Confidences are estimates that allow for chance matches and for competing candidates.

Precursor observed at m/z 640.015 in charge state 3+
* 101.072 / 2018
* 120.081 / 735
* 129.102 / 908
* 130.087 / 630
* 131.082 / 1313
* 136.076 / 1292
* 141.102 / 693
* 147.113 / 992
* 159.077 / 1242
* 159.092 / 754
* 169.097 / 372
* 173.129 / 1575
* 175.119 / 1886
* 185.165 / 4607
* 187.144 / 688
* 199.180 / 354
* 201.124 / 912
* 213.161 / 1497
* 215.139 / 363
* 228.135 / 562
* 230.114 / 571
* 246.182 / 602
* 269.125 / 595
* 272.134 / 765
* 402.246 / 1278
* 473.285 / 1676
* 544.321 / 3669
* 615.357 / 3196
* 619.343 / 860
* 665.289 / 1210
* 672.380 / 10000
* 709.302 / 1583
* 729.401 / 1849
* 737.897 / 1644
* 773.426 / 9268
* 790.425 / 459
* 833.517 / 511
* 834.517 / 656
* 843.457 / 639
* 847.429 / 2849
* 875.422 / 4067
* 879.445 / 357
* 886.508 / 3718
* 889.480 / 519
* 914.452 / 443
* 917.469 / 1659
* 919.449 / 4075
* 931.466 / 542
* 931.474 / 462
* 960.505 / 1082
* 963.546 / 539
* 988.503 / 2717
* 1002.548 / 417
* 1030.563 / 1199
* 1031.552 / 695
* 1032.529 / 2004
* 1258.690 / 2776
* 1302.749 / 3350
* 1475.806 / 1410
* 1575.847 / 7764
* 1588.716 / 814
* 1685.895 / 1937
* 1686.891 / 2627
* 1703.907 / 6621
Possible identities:
1) VIQTGDAPLILTGAAALNR, carrying an aluminium ion in place of three protons (+23.958 Da) at an undetermined site - probable, 90%
Taxon: Trypanosoma brucei
Annotated peaks:
* 101.072 / 2018 <Imm-Q>
* 120.081 / 735 <none>
* 129.102 / 908 <none>
* 130.087 / 630 <none>
* 131.082 / 1313 <int TG-CO>
* 136.076 / 1292 <none>
* 141.102 / 693 <int AP-CO>
* 147.113 / 992 <none>
* 159.077 / 1242 <int TG>
* 159.092 / 754 <none>
* 169.097 / 372 <int AP>
* 173.129 / 1575 <none>
* 175.119 / 1886 <y1>
* 185.165 / 4607 <a2>
* 187.144 / 688 <int LT-CO>
* 199.180 / 354 <none>
* 201.124 / 912 <none>
* 213.161 / 1497 <b2>
* 215.139 / 363 <int LT>
* 228.135 / 562 <int LN>
* 230.114 / 571 <int QT>
* 246.182 / 602 <none>
* 269.125 / 595 <none>
* 272.134 / 765 <y2-NH3>
* 402.246 / 1278 <y3>
* 473.285 / 1676 <y4>
* 544.321 / 3669 <y5>
* 615.357 / 3196 <y6>
* 619.343 / 860 <none>
* 665.289 / 1210 <none>
* 672.380 / 10000 <y7>
* 709.302 / 1583 <b7>
* 729.401 / 1849 <none>
* 737.897 / 1644 <none>
* 773.426 / 9268 <y8>
* 790.425 / 459 <none>
* 833.517 / 511 <none>
* 834.517 / 656 <none>
* 843.457 / 639 <none>
* 847.429 / 2849 <none>
* 875.422 / 4067 <none>
* 879.445 / 357 <none>
* 886.508 / 3718 <y9>
* 889.480 / 519 <none>
* 914.452 / 443 <none>
* 917.469 / 1659 <none>
* 919.449 / 4075 <b9>
* 931.466 / 542 <none>
* 931.474 / 462 <none>
* 960.505 / 1082 <none>
* 963.546 / 539 <none>
* 988.503 / 2717 <none>
* 1002.548 / 417 <none>
* 1030.563 / 1199 <none>
* 1031.552 / 695 <none>
* 1032.529 / 2004 <b10>
* 1258.690 / 2776 <none>
* 1302.749 / 3350 <none>
* 1475.806 / 1410 <none>
* 1575.847 / 7764 <none>
* 1588.716 / 814 <none>
* 1685.895 / 1937 <none>
* 1686.891 / 2627 <none>
* 1703.907 / 6621 <none>

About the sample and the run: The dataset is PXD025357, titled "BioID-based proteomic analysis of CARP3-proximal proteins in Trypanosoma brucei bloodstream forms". The biological source of the sample is Trypanosoma brucei. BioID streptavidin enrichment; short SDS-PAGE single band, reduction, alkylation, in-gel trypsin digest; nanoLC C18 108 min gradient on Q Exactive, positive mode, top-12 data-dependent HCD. Sample conditions: material: cells; time: bloodstream form. Digestion enzyme: trypsin. Measurements were performed with Q Exactive as the instrument. Fragments with a clear isotope pattern were recalculated as singly charged ions.